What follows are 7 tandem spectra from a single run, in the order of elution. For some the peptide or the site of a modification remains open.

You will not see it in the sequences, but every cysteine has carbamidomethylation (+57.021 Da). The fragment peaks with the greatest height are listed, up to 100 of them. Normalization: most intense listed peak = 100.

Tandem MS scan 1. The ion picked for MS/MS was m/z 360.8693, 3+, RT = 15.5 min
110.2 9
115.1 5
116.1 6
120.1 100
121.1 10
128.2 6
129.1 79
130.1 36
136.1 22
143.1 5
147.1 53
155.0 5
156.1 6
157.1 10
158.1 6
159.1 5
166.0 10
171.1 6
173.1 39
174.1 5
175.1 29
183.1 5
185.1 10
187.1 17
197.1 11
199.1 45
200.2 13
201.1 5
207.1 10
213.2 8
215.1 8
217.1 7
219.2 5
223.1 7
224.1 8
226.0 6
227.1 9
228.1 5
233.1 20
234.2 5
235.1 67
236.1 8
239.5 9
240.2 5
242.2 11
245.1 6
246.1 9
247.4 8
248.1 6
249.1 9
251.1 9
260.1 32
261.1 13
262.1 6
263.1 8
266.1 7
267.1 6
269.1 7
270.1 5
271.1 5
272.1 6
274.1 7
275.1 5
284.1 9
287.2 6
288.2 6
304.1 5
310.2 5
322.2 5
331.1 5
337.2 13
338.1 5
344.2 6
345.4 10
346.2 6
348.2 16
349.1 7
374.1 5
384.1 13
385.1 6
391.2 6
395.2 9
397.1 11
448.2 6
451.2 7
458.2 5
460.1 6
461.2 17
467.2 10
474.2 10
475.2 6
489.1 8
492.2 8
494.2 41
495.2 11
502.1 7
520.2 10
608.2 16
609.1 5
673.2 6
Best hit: no peptide assigned

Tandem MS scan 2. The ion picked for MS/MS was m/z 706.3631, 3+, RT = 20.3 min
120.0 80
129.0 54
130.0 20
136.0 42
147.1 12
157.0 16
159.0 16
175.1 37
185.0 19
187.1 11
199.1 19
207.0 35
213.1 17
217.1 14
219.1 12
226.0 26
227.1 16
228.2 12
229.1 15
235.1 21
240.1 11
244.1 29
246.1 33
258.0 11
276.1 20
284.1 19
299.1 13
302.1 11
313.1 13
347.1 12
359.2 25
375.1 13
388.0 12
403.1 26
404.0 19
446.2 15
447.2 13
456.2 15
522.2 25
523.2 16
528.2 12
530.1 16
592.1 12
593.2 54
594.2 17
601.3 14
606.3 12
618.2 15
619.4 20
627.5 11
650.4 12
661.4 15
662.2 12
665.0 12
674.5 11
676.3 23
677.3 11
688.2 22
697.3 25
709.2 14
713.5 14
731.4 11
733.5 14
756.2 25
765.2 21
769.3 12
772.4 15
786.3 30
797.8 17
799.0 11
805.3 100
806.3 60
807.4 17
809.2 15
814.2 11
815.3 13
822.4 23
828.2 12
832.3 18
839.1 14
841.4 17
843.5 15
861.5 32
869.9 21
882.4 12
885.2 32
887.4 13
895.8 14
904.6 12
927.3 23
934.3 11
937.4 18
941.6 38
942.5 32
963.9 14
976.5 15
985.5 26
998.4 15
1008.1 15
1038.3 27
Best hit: no peptide assigned

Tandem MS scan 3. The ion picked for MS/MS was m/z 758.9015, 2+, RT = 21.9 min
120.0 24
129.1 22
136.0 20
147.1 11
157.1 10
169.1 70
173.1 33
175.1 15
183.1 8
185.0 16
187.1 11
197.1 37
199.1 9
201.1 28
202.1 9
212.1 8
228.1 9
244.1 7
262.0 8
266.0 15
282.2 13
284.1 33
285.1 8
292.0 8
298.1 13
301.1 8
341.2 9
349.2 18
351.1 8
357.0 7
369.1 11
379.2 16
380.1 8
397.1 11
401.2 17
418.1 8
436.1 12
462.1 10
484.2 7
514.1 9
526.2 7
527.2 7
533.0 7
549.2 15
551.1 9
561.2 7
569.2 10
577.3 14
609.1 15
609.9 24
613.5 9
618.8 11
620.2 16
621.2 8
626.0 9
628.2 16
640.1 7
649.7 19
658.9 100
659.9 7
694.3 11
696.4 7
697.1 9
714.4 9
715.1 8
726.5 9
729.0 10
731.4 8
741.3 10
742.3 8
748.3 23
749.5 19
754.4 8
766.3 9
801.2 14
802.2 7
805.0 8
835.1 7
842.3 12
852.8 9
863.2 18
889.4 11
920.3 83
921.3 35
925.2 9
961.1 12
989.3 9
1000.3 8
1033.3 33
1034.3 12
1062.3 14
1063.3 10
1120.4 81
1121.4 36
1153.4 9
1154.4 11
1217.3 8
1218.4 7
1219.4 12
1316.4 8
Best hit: unassigned

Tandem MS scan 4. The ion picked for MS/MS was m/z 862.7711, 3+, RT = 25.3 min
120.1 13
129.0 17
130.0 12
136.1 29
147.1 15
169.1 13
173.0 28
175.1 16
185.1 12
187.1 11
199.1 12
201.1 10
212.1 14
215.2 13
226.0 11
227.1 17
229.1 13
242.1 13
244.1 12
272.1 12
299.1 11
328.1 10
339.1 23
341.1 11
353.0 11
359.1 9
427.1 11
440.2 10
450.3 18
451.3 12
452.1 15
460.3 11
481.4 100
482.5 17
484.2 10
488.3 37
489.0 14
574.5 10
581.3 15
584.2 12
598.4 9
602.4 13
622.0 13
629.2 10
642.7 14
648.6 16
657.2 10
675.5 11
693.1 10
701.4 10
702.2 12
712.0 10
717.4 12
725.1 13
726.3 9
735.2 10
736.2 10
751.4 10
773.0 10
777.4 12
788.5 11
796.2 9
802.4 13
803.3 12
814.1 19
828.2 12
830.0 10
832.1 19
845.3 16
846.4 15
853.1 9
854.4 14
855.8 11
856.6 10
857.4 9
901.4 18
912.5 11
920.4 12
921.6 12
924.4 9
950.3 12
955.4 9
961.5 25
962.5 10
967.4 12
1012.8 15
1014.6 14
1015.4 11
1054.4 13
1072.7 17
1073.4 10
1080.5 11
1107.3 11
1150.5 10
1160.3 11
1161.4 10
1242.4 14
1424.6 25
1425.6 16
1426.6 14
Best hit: KIGSGSFGDIYLGMSIQSGEEVAIK
Confidence: unlikely
Ions assigned: 120.1 [immonium F], 136.1 [immonium Y], 147.1 [y1], 242.1 [b2 or y2-18], 299.1 [b3], 648.6 [b13^2], 717.4 [b8-17], 814.1 [b16^2], 950.3 [b19^2], 955.4 [y18^2], 1014.6 [b20^2], 1072.7 [y20^2], 1073.4 [y10]

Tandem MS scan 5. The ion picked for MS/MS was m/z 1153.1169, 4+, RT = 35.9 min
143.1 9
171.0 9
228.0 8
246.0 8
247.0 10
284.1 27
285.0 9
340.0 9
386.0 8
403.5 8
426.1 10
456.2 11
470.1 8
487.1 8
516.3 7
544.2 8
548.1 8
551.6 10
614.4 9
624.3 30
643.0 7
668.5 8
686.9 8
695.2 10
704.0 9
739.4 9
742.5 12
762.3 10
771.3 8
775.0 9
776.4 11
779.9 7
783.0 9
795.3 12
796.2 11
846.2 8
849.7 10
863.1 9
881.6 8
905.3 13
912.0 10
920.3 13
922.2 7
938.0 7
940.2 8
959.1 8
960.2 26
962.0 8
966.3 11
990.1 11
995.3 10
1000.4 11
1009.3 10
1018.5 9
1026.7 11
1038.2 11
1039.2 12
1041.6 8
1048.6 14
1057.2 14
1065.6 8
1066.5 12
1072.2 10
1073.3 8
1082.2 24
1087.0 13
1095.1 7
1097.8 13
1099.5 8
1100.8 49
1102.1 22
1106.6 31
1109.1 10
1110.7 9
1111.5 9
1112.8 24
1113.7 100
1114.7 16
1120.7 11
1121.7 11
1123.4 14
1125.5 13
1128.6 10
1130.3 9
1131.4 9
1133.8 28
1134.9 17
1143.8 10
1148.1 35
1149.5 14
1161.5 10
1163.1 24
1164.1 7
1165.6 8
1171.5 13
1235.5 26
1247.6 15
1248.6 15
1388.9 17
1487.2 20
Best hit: no reliable match

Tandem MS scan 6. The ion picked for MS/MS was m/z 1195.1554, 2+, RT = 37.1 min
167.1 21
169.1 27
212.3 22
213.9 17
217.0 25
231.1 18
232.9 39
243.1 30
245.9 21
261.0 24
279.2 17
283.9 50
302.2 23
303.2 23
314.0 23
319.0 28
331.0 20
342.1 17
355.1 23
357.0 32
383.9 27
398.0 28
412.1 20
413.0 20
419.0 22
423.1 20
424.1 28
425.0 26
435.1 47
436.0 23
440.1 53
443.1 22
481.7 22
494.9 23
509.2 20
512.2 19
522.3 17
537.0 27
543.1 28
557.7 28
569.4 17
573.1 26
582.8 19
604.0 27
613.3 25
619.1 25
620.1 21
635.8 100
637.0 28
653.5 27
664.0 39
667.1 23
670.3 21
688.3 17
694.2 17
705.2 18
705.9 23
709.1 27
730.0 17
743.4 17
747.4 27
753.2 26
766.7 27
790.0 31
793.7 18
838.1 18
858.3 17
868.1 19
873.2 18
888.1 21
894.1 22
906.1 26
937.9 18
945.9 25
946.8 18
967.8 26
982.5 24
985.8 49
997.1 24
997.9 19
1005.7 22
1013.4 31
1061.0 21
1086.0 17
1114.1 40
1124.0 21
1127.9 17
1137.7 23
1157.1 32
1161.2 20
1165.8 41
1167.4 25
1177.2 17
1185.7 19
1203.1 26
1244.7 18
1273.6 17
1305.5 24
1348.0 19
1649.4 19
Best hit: unknown

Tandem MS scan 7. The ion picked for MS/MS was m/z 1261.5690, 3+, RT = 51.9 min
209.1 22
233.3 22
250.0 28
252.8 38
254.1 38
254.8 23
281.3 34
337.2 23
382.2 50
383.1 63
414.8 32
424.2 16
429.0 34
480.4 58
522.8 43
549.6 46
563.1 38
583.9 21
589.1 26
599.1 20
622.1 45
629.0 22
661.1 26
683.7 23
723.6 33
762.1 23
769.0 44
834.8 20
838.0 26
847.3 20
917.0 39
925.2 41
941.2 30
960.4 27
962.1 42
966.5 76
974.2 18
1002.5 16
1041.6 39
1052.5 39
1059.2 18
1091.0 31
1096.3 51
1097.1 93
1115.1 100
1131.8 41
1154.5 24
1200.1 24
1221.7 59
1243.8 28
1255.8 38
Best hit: unidentified

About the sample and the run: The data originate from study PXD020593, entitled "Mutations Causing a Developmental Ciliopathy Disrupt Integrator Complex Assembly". Organisms in this study: Drosophila melanogaster and Homo sapiens. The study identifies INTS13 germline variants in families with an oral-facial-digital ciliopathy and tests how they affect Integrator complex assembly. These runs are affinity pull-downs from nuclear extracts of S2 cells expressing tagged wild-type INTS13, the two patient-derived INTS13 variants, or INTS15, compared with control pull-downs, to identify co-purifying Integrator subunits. Experimental condition: strain: S2. Peptides were generated by digestion with trypsin. Recorded on Orbitrap Fusion. Fragment tolerance: 0.5 m/z.